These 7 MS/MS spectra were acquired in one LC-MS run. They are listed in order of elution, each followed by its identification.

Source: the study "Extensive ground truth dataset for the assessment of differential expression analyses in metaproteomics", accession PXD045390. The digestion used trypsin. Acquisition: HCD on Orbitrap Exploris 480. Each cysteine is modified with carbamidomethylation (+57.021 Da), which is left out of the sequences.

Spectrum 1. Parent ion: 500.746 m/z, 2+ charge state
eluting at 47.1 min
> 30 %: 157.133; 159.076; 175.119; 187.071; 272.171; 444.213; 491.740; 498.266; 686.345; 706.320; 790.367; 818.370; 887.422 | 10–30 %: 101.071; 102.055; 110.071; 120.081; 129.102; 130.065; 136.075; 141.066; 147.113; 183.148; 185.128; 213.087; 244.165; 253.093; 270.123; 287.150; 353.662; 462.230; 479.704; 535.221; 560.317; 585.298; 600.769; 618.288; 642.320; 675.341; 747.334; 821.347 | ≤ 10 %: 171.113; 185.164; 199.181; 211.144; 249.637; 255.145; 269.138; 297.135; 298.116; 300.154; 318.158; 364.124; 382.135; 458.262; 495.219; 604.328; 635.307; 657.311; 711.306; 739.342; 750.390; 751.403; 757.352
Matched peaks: a1+ (101.071), E immonium (102.055), y1+ (175.119), y4++ (249.637), y2-NH3+ (255.145), y2+ (272.171), a2+ (287.150), b2-H2O+ (297.135), b2-NH3+ (298.116), prec-H2O++ (491.740), y4+ (498.266), y5+ (585.298), y6+ (686.345), b6-H2O+ (711.306)
Leading candidate: QWTSPEPR
Posterior probability: 99%
Also possible: none found
Looks chimeric with: GEILEHDPM[Oxidation]ASER [z=3] - b2+ (187.071), b3+ (300.154), y4+ (462.230), y6+ (706.320), y7+ (821.347)

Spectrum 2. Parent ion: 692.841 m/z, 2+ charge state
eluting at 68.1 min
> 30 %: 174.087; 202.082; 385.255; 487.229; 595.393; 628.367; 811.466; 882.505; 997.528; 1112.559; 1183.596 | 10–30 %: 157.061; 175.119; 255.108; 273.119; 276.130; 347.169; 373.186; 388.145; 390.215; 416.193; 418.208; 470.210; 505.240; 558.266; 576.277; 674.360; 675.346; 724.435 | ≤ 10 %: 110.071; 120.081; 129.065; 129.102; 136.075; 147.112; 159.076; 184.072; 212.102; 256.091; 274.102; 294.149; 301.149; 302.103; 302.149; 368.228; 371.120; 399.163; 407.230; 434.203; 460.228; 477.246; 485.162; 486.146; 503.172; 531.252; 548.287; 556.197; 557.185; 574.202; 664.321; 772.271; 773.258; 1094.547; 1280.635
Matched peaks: SA internal (159.076), a2+ (174.087), y1+ (175.119), b2-H2O+ (184.072), b2+ (202.082), b3-H2O+ (255.108), b3-NH3+ (256.091), b3+ (273.119), SAD internal (274.102), y3-NH3+ (368.228), b4-NH3+ (371.120), y3+ (385.255), b4+ (388.145), b5-H2O+ (485.162), b5-NH3+ (486.146), b5+ (503.172), b6-H2O+ (556.197), b6-NH3+ (557.185), y5+ (595.393), y6+ (724.435), b8-H2O+ (772.271), b8-NH3+ (773.258), y7+ (811.466), y8+ (882.505), y9+ (997.528), y10-H2O+ (1094.547), y10+ (1112.559), y11+ (1183.596)
Leading candidate: NSADDASEPIPLR
Posterior probability: 99%
Also possible: none found

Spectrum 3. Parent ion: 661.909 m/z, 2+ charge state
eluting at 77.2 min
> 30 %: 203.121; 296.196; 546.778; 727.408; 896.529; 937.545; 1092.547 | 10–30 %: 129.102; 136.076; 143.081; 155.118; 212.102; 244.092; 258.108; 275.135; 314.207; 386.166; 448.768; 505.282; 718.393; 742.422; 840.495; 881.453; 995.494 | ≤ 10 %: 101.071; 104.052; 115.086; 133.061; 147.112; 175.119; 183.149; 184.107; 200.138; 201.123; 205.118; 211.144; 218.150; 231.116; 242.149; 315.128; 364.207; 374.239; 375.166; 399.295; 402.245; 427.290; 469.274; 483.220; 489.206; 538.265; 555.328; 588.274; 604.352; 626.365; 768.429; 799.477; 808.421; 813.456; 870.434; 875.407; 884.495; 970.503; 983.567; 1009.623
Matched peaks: y1-H2O+ (129.102), y1+ (147.112), b2+ (201.123), b3-H2O+ (296.196), b3+ (314.207), a4+ (399.295), b4+ (427.290), y9++ (448.768), y8+ (799.477), y9+ (896.529)
Leading candidate: LSLLPSGVVRPGK
Posterior probability: 90%
Also possible: none found
Looks chimeric with: VMPNYNVMGVAK [z=2] - y2+ (218.150), b2+ (231.116), y4+ (374.239), y5+ (505.282), y6+ (604.352), y7+ (718.393), y8+ (881.453), y9+ (995.494), y10+ (1092.547)

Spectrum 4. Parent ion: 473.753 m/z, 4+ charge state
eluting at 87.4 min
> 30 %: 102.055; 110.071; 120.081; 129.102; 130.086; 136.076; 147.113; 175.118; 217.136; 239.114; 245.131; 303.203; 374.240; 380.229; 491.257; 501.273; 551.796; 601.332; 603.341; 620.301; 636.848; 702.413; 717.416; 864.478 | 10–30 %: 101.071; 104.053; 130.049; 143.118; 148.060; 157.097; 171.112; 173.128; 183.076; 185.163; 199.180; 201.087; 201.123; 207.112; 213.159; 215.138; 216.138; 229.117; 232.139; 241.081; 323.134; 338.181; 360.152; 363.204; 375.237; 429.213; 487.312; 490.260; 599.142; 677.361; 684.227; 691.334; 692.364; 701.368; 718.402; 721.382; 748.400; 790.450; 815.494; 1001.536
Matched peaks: Q immonium (101.071), E immonium (102.055), H immonium (110.071), F immonium (120.081), y1-H2O+ (129.102), y1-NH3+ (130.086), AV-CO internal (143.118), y1+ (147.113), GV internal (157.097), AV internal (171.112), VT-CO internal (173.128), EA-H2O internal (183.076), EA internal (201.087), VT internal (201.123), TL internal (215.138), b2+ (216.138), TH internal (239.114), y3+ (303.203), VTH internal (338.181), b3+ (363.204), y4+ (374.240), b4+ (491.257), y9++ (501.273), y10++ (551.796), y11++ (601.332), b5+ (620.301), y12++ (636.848), b6+ (691.334), y13-H2O++ (692.364), y13++ (701.368), y7+ (717.416), y8+ (864.478), y9+ (1001.536)
Leading candidate: KSFQEAVTHFETLAGVK
Posterior probability: 99%
Also possible: none found
Looks chimeric with: MLVIDISR [z=2] - y1+ (175.118), b2+ (245.131), y4+ (490.260), y5+ (603.341), y6+ (702.413), y7+ (815.494)

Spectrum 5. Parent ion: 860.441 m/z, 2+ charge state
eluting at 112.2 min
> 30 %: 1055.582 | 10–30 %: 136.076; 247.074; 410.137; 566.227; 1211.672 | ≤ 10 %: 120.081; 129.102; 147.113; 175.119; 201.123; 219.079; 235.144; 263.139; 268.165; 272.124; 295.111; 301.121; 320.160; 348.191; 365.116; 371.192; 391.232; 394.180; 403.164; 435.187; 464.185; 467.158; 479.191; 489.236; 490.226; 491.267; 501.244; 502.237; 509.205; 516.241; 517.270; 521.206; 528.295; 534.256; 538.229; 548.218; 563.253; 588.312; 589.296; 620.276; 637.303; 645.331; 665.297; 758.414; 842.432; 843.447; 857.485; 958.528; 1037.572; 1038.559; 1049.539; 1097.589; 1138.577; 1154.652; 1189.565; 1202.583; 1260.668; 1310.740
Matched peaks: Y immonium (136.076), y1+ (175.119), TV internal (201.123), a2+ (219.079), YV-CO internal (235.144), b2+ (247.074), YV internal (263.139), MY internal (295.111), YVG internal (320.160), MYV internal (394.180), b3+ (410.137), b4+ (509.205), y5+ (517.270), y11++ (528.295), a5+ (538.229), b5-H2O+ (548.218), b5+ (566.227), y6+ (588.312), a6+ (637.303), y7+ (645.331), b6+ (665.297), y8+ (758.414), y9+ (857.485), y10+ (958.528), y11-H2O+ (1037.572), y11-NH3+ (1038.559), y11+ (1055.582), y12+ (1154.652), y13+ (1211.672), y14+ (1310.740)
Leading candidate: DMYVGVPTVIGAGGVER
Posterior probability: 99%
Also possible: none found

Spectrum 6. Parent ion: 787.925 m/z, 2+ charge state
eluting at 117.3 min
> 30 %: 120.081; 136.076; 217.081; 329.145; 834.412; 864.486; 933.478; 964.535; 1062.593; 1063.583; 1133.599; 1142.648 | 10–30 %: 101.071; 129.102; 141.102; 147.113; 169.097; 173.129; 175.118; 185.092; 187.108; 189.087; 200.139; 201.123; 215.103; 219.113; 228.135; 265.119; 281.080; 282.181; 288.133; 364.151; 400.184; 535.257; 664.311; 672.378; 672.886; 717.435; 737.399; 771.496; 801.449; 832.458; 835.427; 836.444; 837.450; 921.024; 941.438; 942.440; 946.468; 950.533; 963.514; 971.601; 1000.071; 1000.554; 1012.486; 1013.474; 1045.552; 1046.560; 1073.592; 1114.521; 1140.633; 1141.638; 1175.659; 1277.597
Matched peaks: F immonium (120.081), y1-H2O+ (129.102), y1+ (147.113), b4+ (329.145), b5+ (400.184), y12++ (672.378), y12++ isotope (672.886), y8+ (963.514), y9-NH3+ (1045.552), y9-NH3+ isotope (1046.560), y9+ (1062.593), y10+ (1175.659)
Leading candidate: SGSPAIVDDVILNFK
Posterior probability: 90%
Also possible: none found

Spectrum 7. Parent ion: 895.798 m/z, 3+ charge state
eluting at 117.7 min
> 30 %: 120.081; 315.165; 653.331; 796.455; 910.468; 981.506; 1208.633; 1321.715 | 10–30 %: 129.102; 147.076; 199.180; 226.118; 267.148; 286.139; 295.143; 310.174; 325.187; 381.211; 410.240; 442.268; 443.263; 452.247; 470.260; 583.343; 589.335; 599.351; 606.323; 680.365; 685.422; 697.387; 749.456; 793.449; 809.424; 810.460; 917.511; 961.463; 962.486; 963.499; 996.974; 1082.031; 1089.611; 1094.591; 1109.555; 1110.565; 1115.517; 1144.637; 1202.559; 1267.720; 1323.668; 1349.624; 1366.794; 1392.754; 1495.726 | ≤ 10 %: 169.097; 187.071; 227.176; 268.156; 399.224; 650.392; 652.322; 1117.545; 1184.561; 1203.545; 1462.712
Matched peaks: F immonium (120.081), a2+ (199.180), b2+ (227.176), y19++ (961.463), y20++ (996.974), y22++ (1082.031), y11+ (1115.517), y23++ (1117.545), y12-H2O+ (1184.561), y12+ (1202.559), y13+ (1349.624), y14+ (1462.712)
Leading candidate: LLGPAAGLAAESTAIFSGSTGMHDLAAR
Posterior probability: 90%
Also possible: none found
Looks chimeric with: EGVLALNLATGVPM[Oxidation]VYK [z=2] - b2+ (187.071), b3+ (286.139), y2+ (310.174), b4+ (399.224), b5+ (470.260), b6+ (583.343), y5+ (653.331), b7+ (697.387), y7+ (809.424), y8+ (910.468), y9+ (981.506), y10+ (1094.591), y11+ (1208.633), y12+ (1321.715), y13+ (1392.754)